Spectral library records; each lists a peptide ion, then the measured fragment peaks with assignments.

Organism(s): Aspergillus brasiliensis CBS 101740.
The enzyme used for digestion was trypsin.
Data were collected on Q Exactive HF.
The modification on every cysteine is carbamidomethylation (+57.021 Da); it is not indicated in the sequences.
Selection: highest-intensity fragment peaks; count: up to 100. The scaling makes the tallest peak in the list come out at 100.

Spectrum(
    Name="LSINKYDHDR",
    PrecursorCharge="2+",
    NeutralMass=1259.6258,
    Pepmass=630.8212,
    peaks={
    107.740: 38.60,
    126.314: 23.66,
    129.102: 57.16,
    149.107: 23.28,
    175.118: (62.62, "y1"),
    201.122: (41.06, "b2"),
    302.582: 100.00,
    427.203: (42.25, "y3"),
    568.949: 26.23,
    634.793: 28.72,
    705.286: (41.31, "y5"),
    947.437: (46.63, "y7"),
    1085.139: 26.29
}
)
Certainty: 0.99

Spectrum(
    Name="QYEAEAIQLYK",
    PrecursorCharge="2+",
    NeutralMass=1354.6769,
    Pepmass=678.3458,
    peaks={
    96.105: 12.79,
    101.071: (28.86, "a1"),
    102.055: (45.73, "imm(E)"),
    106.847: 11.72,
    113.916: 10.20,
    120.081: 12.82,
    129.102: (31.79, "y1-H2O"),
    130.066: 12.26,
    130.086: (19.34, "y1-NH3"),
    136.076: (46.04, "imm(Y)"),
    147.112: (34.23, "y1"),
    148.421: 10.21,
    201.087: (26.51, "int EA"),
    246.124: 29.25,
    247.107: 100.00,
    264.134: (50.29, "a2"),
    272.123: (16.65, "int AEA"),
    274.119: (19.73, "b2-H2O"),
    275.102: (48.51, "b2-NH3"),
    302.581: 68.80,
    302.624: 25.78,
    310.175: (38.01, "y2"),
    312.116: 15.60,
    313.188: (17.04, "int AIQ"),
    357.996: 13.02,
    403.157: (16.09, "b3-H2O"),
    404.145: (46.00, "b3-NH3"),
    414.176: 10.89,
    423.260: (27.22, "y3"),
    475.179: (25.54, "b4-NH3"),
    534.287: (17.26, "y4-NH3"),
    551.320: (35.25, "y4"),
    603.244: (22.35, "b5-H2O"),
    604.230: 15.26,
    664.401: (23.63, "y5"),
    669.341: (52.29, "p-H2O++"),
    674.277: (31.20, "b6-H2O"),
    735.439: (46.44, "y6"),
    864.479: (40.80, "y7"),
    915.414: (33.20, "b8-H2O"),
    935.514: (41.31, "y8"),
    1064.549: (30.10, "y9")
}
)
Certainty: 0.99